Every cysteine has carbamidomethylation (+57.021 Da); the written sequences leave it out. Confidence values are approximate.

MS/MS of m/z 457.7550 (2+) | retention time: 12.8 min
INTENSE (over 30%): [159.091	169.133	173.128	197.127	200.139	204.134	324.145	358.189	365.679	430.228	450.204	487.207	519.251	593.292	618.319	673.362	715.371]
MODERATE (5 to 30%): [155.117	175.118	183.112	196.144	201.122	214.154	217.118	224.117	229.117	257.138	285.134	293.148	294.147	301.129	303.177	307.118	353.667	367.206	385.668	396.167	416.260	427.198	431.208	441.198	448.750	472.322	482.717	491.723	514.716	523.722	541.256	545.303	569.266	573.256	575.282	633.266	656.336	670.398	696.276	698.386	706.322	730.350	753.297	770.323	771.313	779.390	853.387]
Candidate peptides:
1. QLQELQR: 0.90
Monoisotopic mass: 913.4981 Da
Mass error: -2.9 ppm
Intensity explained: 10%
Cleavages seen: 5 of 6
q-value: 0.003
From protein: Epsin-2 (ENT2, Q05785)
Taxon: Saccharomyces cerevisiae
Residues the ladder does not order: Q1-L2
Fragment annotation: 673.362 is y5; 303.177 is y2; 175.118 is y1; 448.750 is precursor-H2O++; 545.303 is y4; 416.260 is y3; 656.336 is y5-NH3; 214.154 is a2

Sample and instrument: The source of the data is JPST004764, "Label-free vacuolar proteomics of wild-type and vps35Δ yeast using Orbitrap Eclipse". The sample was prepared from Saccharomyces cerevisiae. Sample details: strain: BY4741; material: isolated vacuoles; genotype: vps35 deletion; time: stationary phase. The protein sample was treated with trypsin for digestion. For these measurements the instrument was Orbitrap Eclipse and fragmentation was done by HCD.